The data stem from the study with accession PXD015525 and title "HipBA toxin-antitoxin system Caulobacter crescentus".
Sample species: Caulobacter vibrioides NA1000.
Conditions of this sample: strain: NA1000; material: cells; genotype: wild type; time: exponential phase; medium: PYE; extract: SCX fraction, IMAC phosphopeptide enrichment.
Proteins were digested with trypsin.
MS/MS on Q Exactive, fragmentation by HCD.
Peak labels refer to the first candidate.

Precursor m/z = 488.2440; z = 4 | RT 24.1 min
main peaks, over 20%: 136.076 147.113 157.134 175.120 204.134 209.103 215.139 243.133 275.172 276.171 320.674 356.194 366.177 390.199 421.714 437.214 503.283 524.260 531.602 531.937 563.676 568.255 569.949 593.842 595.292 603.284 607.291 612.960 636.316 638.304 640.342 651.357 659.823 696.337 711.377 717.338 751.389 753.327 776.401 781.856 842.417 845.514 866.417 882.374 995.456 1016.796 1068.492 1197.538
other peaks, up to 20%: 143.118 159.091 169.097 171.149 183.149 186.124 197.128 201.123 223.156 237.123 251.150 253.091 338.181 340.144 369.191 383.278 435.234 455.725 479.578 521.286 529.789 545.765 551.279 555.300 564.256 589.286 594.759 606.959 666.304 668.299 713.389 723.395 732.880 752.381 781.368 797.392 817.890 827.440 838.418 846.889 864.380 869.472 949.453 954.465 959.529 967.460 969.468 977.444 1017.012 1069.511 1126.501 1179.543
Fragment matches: y(1) 147.113 | y(2) 204.134 | y(3) 275.172 | y(4) 390.199 | y(5) 503.283 | y(6) 640.342 | y(6)^2 320.674 | y(7) 711.377 | y(7)^2 356.194 | y(8) 842.417 | y(8)^2 421.714 | y(10)^3 338.181 | y(14)^3 531.602 | y(15)^3 569.949 | y(16)^3 612.960 | b(2) 243.133 | b(8) 995.456 | y(2)-H2O 186.124 | b(8)-H2O 977.444 | b(9)-H2O^2 545.765 | a(2) 215.139 | a(8) 967.460 | int(AH) 209.103 | int(HI-CO) 223.156 | int(HI) 251.150 | int(MAH) 340.144 | int(HID) 366.177 | int(AHID) 437.214 | imm Y 136.076 | y(14)^3 M+1 531.937
Best hit: IEDYRNFGIMAHIDAGK
Posterior probability: 0.99
Precursor error: +0.2 ppm | Share of listed intensity explained: 51% | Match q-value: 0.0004 | From protein: Elongation factor G (fusA, B8H414) | Residues: 7-23